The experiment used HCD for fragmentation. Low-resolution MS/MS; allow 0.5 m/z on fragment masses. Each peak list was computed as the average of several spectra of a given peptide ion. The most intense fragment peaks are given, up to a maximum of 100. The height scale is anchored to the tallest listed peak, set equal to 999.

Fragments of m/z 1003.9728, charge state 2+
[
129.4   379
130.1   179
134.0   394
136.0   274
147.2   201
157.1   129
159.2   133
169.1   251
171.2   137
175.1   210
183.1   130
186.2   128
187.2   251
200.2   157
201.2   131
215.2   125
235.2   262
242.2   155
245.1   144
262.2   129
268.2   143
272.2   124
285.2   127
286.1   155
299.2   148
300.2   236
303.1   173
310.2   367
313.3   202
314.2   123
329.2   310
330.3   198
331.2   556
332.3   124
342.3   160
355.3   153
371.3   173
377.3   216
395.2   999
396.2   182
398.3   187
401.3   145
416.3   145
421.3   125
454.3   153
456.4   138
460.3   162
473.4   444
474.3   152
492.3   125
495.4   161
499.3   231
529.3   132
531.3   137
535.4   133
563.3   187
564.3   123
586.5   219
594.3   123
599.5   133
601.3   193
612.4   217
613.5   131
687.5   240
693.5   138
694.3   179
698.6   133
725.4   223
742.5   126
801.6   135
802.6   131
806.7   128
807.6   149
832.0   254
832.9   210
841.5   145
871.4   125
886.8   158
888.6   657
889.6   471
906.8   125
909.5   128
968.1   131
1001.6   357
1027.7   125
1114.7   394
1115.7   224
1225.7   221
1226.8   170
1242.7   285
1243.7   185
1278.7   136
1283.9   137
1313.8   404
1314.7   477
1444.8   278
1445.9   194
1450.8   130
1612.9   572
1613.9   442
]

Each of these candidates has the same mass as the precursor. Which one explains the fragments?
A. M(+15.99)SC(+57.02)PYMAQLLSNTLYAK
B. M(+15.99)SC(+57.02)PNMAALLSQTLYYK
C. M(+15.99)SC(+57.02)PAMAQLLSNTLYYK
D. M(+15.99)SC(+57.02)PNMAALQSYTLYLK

The peptide is M(+15.99)SC(+57.02)PAMAQLLSNTLYYK (C). Matched b and y ions stand at 8 for A, 12 for B, 20 for C and 8 for D.

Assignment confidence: 0.99
Fragment matches: [(395.2, "b3+"), (888.6, "y7+"), (1612.9, "y14+"), (889.6, "y7+ M+1"), (473.4, "y3+"), (1613.9, "y14+ M+1"), (1313.8, "y11+"), (1114.7, "y9+"), (310.2, "y2+"), (1001.6, "y8+"), (1242.7, "y10+"), (1444.8, "y12+"), (136.0, "imm Y"), (235.2, "b2+"), (687.5, "y5+"), (1115.7, "y9+ M+1"), (1225.7, "y10-NH3+"), (586.5, "y4+"), (377.3, "b3-H2O+"), (147.2, "y1+"), (1445.9, "y12+ M+1"), (563.3, "b5+"), (1243.7, "y10+ M+1"), (396.2, "b3+ M+1"), (694.3, "b6+"), (1226.8, "y10-NH3+ M+1"), (474.3, "y3+ M+1"), (801.6, "y6+"), (535.4, "a5+"), (492.3, "b4+ or y8-H2O++")]